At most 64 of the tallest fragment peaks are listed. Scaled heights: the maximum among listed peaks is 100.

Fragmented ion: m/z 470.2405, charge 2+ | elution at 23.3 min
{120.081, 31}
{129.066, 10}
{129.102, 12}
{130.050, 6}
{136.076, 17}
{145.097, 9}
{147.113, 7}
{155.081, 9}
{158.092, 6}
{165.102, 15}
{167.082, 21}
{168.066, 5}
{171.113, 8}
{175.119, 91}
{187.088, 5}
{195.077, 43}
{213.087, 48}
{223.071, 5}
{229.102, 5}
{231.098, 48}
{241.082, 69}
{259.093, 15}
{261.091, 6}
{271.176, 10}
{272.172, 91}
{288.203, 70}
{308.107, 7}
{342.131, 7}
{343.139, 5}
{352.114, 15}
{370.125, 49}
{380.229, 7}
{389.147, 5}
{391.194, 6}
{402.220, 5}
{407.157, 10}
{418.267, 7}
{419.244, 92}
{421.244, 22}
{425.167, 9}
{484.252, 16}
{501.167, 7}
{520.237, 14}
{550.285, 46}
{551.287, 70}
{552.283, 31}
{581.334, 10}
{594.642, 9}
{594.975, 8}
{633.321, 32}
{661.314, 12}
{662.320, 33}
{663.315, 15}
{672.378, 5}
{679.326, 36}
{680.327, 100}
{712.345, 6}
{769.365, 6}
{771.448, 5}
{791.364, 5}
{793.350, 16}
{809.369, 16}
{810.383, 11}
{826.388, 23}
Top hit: LGGPMPDPR 0.99
Elemental formula: C40H66N12O12S; Theoretical neutral mass: 938.4644 Da; Mass error: +2.2 ppm; Explained intensity: 18%; Neutral mass: 938.466 Da; Residues whose order the peaks leave open: P4-M5, P6-D7
Marked peaks:
{120.081, 31} (n/a)
{129.066, 10} (n/a)
{129.102, 12} (n/a)
{130.050, 6} (n/a)
{136.076, 17} (n/a)
{145.097, 9} (n/a)
{147.113, 7} (n/a)
{155.081, 9} (n/a)
{158.092, 6} (y1-NH3)
{165.102, 15} (n/a)
{167.082, 21} (n/a)
{168.066, 5} (n/a)
{171.113, 8} (b2)
{175.119, 91} (y1)
{187.088, 5} (n/a)
{195.077, 43} (n/a)
{213.087, 48} (n/a)
{223.071, 5} (n/a)
{229.102, 5} (n/a)
{231.098, 48} (n/a)
{241.082, 69} (n/a)
{259.093, 15} (n/a)
{261.091, 6} (n/a)
{271.176, 10} (n/a)
{272.172, 91} (y2)
{288.203, 70} (n/a)
{308.107, 7} (n/a)
{342.131, 7} (n/a)
{343.139, 5} (n/a)
{352.114, 15} (n/a)
{370.125, 49} (n/a)
{380.229, 7} (n/a)
{389.147, 5} (n/a)
{391.194, 6} (n/a)
{402.220, 5} (n/a)
{407.157, 10} (n/a)
{418.267, 7} (n/a)
{419.244, 92} (n/a)
{421.244, 22} (n/a)
{425.167, 9} (n/a)
{484.252, 16} (y4)
{501.167, 7} (n/a)
{520.237, 14} (n/a)
{550.285, 46} (n/a)
{551.287, 70} (n/a)
{552.283, 31} (n/a)
{581.334, 10} (n/a)
{594.642, 9} (n/a)
{594.975, 8} (n/a)
{633.321, 32} (n/a)
{661.314, 12} (n/a)
{662.320, 33} (n/a)
{663.315, 15} (n/a)
{672.378, 5} (n/a)
{679.326, 36} (n/a)
{680.327, 100} (n/a)
{712.345, 6} (y6)
{769.365, 6} (y7)
{771.448, 5} (n/a)
{791.364, 5} (n/a)
{793.350, 16} (n/a)
{809.369, 16} (y8-NH3)
{810.383, 11} (n/a)
{826.388, 23} (y8)

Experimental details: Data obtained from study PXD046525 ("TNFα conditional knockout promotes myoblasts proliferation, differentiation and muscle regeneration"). Species sampled: Mus musculus. Conditions of this sample: material: primary myoblasts; genotype: floxed control (Tnf flox); time: 2 days differentiation; extract: nuclear protein fraction. Enzyme: trypsin. For these measurements the instrument was Orbitrap Exploris 480 and fragmentation was done by HCD.